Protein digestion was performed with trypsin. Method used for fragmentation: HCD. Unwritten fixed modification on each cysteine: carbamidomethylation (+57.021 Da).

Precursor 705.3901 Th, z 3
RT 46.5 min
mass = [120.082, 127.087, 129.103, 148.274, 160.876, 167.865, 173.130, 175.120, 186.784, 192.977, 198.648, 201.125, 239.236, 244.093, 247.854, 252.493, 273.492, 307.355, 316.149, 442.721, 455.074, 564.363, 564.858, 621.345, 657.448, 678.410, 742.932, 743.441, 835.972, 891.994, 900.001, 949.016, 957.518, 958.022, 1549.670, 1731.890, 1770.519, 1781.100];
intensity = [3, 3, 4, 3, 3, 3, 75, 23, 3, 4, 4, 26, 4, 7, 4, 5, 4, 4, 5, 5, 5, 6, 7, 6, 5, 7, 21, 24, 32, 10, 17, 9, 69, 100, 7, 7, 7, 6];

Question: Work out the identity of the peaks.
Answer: 175.120 y1 +R; 657.448 y5; 564.363 y9 2+; 678.410 y11 2+ +ID; 742.932 y12 2+ +E; 835.972 y13 2+ +W; 900.001 y14 2+ +Q; 957.518 y15 2+ +D; 201.125 b2 +TV; 316.149 b3 +D; 949.016 y15-NH3 2+; 173.130 a2; 244.093 int(DQ); 958.022 y15 2+ isotope

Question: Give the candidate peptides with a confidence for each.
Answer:
1. TVDQWEIDRNSIQLLKR	99%

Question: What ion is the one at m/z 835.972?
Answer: The signal at m/z 835.972 corresponds to y13 2+, namely the last 13 residues (WEIDRNSIQLLKR), charge 2+.

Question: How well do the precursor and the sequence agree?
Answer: The m/z calculates to 705.3833, so the error is +9.7 ppm.